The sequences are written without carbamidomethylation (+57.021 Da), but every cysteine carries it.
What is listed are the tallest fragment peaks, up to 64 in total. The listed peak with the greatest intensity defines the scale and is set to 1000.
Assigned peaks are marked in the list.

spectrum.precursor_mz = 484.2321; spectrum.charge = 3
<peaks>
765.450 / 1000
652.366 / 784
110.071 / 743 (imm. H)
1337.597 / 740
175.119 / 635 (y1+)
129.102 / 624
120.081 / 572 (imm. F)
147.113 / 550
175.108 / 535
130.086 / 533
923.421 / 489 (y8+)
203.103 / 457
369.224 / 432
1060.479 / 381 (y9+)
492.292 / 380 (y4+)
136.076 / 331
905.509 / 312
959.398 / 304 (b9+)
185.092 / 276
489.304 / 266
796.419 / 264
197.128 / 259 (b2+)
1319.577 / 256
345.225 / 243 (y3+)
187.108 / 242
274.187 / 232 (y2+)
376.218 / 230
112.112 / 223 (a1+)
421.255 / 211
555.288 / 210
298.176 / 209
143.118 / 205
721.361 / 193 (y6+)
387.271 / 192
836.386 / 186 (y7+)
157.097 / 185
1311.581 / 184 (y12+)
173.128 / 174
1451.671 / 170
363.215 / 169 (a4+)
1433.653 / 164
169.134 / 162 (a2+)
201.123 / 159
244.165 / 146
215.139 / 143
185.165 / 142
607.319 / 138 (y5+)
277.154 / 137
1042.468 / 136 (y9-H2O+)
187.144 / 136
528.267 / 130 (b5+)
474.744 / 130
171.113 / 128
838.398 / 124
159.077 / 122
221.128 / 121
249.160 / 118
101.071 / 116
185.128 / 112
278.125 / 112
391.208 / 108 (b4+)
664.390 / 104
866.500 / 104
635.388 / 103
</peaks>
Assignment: [+26.0157]-IGGHHSDNDFAVR (prob. 85%)
Precursor error: -0.3 ppm | Precursor neutral mass: 1449.674 Da | Stretches of unproven order: G3-H4

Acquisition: The material is from Nicotiana benthamiana. The proteins had been digested by trypsin. The software merged each recognised isotope cluster into one peak at charge 1.